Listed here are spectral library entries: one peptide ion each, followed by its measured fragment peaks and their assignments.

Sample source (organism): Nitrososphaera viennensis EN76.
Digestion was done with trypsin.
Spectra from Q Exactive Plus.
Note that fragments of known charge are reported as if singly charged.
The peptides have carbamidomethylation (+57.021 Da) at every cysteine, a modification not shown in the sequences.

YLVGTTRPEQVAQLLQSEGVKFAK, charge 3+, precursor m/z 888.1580
m=218.149;h=12 <y2+>
m=233.165;h=12
m=235.144;h=20
m=249.160;h=100 <a2+>
m=261.160;h=33
m=263.139;h=26
m=277.155;h=99 <b2+>
m=365.218;h=16 <y3+>
m=376.224;h=10 <b3+>
m=426.202;h=14
m=493.315;h=13 <y4+>
m=649.406;h=32 <y6+>
m=658.357;h=8 <b12++>
m=778.445;h=13 <y7+>
m=779.431;h=14
m=803.419;h=9
m=865.478;h=65 <y8+>
m=869.447;h=15
m=976.512;h=27 <y9-NH3+>
m=993.538;h=54 <y9+>
m=1004.495;h=16
m=1017.529;h=8 <b9+>
m=1103.589;h=25
m=1106.620;h=63 <y10+>
m=1144.119;h=35 <y21++>
m=1145.595;h=26 <b10+>
m=1167.608;h=15
m=1216.678;h=11
m=1219.704;h=25 <y11+>
m=1244.657;h=32 <b11+>
m=1315.698;h=25 <b12+>
m=1316.726;h=15
m=1330.726;h=12 <y12-NH3+>
m=1417.750;h=23
m=1418.800;h=9 <y13+>
m=1443.763;h=66 <b13+>
m=1516.808;h=11
m=1556.836;h=17 <b14+>
m=2386.310;h=96 <y22+>
m=2662.452;h=45 <prec+>
Match probability: 0.99

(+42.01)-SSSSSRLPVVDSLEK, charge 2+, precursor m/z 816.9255
m=129.102;h=12 <y1-H2O+>
m=130.086;h=4 <y1-NH3+>
m=131.118;h=2
m=134.828;h=1
m=147.113;h=15 <y1+>
m=154.719;h=1
m=168.494;h=1
m=172.210;h=1
m=173.129;h=1
m=201.124;h=4
m=240.135;h=2
m=254.699;h=1
m=258.144;h=3 <y2-H2O+>
m=265.311;h=1
m=276.156;h=7 <y2+>
m=299.172;h=1
m=355.067;h=2
m=389.238;h=2 <y3+>
m=476.270;h=8 <y4+>
m=591.301;h=2 <y5+>
m=634.278;h=1 <b6+>
m=664.367;h=2
m=747.357;h=2 <b7+>
m=807.915;h=3 <prec-H2O++>
m=813.629;h=1
m=886.475;h=2 <y8+>
m=943.488;h=3 <b9+>
m=989.371;h=1
m=1042.551;h=4 <b10+>
m=1157.592;h=13 <b11+>
m=1244.618;h=4 <b12+>
m=1357.716;h=4 <b13+>
m=1399.347;h=1
m=1486.726;h=4 <b14+>
m=1632.847;h=100 <prec+>
m=1652.036;h=2
Match probability: 0.99

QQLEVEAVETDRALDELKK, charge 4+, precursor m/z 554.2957
m=171.112;h=4 <internal AV>
m=183.113;h=4
m=201.123;h=17 <internal EV-CO>
m=226.155;h=5
m=229.118;h=18 <internal EV>
m=240.097;h=22 <b2-NH3+>
m=243.133;h=24 <internal LE>
m=244.165;h=48
m=257.124;h=17 <b2+>
m=257.195;h=4 <y2-H2O+>
m=275.207;h=19 <y2+>
m=353.182;h=22 <b3-NH3+>
m=370.206;h=5 <b3+>
m=388.292;h=6 <y3+>
m=481.240;h=23 <b4-H2O+>
m=482.228;h=12 <b4-NH3+>
m=499.251;h=24 <b4+>
m=517.333;h=16 <y4+>
m=580.307;h=15 <b5-H2O+>
m=581.298;h=7
m=598.319;h=22 <b5+>
m=650.350;h=13 <y11-H2O++>
m=650.844;h=11 <y11-NH3++>
m=708.888;h=25 <y12++>
m=709.366;h=18
m=727.361;h=10 <b6+>
m=752.293;h=5
m=780.390;h=10 <b7-H2O+>
m=798.394;h=12 <b7+>
m=801.372;h=12
m=865.384;h=4
m=930.413;h=9
m=971.467;h=4
m=1043.508;h=14
m=1171.602;h=6
m=1188.656;h=32 <y10+>
m=1213.624;h=6
m=1317.700;h=100 <y11+>
m=1487.805;h=44 <y13+>
m=1616.836;h=6 <y14+>
Match probability: 0.99